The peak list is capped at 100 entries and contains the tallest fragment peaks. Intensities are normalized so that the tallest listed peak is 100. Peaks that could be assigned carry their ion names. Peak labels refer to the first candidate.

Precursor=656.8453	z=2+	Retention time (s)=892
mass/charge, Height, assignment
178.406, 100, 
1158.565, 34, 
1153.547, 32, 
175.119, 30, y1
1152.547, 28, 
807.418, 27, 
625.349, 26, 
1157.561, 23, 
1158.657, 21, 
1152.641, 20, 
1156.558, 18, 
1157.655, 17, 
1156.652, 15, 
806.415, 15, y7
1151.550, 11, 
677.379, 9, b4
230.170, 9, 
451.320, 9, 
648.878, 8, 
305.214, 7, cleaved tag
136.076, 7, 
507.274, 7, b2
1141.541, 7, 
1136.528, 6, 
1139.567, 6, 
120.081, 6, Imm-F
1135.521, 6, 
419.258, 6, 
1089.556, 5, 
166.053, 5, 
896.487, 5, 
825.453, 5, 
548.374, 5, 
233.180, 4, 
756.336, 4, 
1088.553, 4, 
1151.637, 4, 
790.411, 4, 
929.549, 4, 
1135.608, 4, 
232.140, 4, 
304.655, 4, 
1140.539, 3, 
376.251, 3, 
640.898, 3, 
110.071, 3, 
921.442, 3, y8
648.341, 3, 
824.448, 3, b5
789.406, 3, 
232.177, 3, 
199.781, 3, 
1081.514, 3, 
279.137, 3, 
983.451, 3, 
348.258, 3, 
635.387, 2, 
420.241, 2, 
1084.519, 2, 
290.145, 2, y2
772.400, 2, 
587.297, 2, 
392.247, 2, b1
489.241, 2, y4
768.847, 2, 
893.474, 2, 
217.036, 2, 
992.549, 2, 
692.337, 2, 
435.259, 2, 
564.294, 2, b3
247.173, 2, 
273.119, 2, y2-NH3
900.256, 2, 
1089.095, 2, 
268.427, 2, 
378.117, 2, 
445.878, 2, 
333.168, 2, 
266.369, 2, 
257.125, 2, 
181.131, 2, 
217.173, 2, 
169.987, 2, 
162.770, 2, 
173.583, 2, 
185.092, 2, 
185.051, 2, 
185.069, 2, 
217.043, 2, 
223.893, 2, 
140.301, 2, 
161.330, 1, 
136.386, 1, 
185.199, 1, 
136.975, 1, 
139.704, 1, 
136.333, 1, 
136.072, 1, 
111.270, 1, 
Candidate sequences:
1. (tmtpro)-SDGLFAQDR: 90%
Share of listed intensity explained: 13%
Bonds covered: 7 of 8
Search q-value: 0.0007
Source protein: Aryl hydrocarbon receptor nuclear translocator (ARNT, P27540)
Location: 545-553
Precursor neutral mass: 1311.676 Da
Residues whose order the peaks leave open: A6-Q7

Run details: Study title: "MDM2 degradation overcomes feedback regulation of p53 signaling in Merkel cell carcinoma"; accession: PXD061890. Sample from Homo sapiens. Protease: trypsin. MS/MS on Orbitrap Fusion Lumos, fragmentation by HCD.